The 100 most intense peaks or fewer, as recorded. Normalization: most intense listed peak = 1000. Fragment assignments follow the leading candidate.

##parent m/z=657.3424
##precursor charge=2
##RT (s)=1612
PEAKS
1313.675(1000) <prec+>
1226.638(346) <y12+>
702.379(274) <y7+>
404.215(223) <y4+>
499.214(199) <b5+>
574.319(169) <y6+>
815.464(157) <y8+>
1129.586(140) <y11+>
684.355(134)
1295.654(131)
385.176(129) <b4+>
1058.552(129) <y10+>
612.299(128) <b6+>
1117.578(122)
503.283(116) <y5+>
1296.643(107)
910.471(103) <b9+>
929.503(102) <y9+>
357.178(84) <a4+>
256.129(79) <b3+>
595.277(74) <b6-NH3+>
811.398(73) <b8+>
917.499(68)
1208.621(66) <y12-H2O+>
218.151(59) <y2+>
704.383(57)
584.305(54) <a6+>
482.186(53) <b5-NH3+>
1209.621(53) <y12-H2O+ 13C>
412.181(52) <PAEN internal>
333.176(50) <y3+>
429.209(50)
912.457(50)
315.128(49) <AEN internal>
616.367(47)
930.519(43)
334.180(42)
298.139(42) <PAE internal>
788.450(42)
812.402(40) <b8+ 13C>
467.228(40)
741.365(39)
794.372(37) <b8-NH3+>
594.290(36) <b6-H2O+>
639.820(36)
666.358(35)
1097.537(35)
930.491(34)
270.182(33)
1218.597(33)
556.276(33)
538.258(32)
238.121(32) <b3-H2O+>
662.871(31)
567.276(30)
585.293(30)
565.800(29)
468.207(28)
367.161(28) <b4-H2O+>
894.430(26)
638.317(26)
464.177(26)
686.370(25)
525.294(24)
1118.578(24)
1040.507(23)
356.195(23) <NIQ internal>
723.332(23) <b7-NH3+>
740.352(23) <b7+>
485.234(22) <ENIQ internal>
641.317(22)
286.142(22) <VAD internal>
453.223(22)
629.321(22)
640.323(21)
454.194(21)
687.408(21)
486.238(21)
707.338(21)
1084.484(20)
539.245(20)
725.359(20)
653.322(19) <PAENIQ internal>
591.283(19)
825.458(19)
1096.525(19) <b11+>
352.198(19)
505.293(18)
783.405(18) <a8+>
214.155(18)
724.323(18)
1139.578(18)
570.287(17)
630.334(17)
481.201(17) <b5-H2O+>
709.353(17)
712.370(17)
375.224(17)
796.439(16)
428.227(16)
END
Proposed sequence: SPAENIQAVADAK
Reliability: very strong
Modifications: none
Chemical formula: C55H92N16O21
Error: +6.0 ppm
Cleavages seen: 11 of 12
Protein match: Fructose-1,6-bisphosphatase (glpX, A0A0H3C840)
Neutral mass: 1312.670 Da
Residues whose order the peaks leave open: A12-K13

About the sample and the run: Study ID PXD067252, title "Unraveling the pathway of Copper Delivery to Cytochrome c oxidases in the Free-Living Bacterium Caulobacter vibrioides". Organism(s): Caulobacter vibrioides NA1000. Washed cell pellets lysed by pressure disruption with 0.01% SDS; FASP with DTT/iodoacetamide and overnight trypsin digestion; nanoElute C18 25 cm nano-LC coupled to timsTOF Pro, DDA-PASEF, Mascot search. Recorded for this sample: strain: NA1000; material: whole cells. Peptides were produced with trypsin as the protease. The experiment used timsTOF Pro as its mass spectrometer.